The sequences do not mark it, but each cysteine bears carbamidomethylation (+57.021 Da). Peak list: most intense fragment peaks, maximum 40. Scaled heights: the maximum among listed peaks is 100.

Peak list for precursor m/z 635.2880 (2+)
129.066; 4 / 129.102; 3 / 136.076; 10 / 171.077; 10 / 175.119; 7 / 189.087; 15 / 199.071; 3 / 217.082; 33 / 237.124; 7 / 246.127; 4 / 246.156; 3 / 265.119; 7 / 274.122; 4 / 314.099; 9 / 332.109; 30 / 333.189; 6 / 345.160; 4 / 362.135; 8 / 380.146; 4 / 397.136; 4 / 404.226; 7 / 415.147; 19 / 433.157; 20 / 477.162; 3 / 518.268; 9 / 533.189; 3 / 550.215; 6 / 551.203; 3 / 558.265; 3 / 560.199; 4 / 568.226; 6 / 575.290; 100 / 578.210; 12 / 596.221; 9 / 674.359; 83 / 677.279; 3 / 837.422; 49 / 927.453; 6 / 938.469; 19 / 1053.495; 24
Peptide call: TDDTYVGNASAR, probability 99%
Modifications: none; Elemental formula: C51H80N16O22; Calculated monoisotopic mass: 1268.5633 Da; Matched intensity: 90%; Backbone bonds with an ion: 10 of 11; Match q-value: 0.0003; Neutral mass: 1268.561 Da; Stretches of unproven order: T1-D2
Annotated peaks:
129.066; 4 = none / 129.102; 3 = none / 136.076; 10 = immonium Y / 171.077; 10 = none / 175.119; 7 = y1 / 189.087; 15 = a2 / 199.071; 3 = b2-H2O / 217.082; 33 = b2 / 237.124; 7 = internal TY-CO / 246.127; 4 = none / 246.156; 3 = y2 / 265.119; 7 = internal TY / 274.122; 4 = none / 314.099; 9 = b3-H2O / 332.109; 30 = b3 / 333.189; 6 = y3 / 345.160; 4 = none / 362.135; 8 = internal DTY-H2O / 380.146; 4 = internal DTY / 397.136; 4 = none / 404.226; 7 = y4 / 415.147; 19 = b4-H2O / 433.157; 20 = b4 / 477.162; 3 = none / 518.268; 9 = y5 / 533.189; 3 = none / 550.215; 6 = none / 551.203; 3 = none / 558.265; 3 = y6-NH3 / 560.199; 4 = none / 568.226; 6 = a5 / 575.290; 100 = y6 / 578.210; 12 = b5-H2O / 596.221; 9 = b5 / 674.359; 83 = y7 / 677.279; 3 = b6-H2O / 837.422; 49 = y8 / 927.453; 6 = none / 938.469; 19 = y9 / 1053.495; 24 = y10

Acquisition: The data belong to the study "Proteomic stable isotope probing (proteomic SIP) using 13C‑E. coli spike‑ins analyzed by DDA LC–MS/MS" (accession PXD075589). Experimental condition: organism: mouse gut microbiome with Escherichia coli spike-in; material: feces peptides spiked with E. coli peptides; treatment: 13C-labeled E. coli peptide spike-in; dose: 2 atom% 13C. The proteins were cleaved with trypsin. Instrument used: Orbitrap Fusion. Fragmentation used: HCD.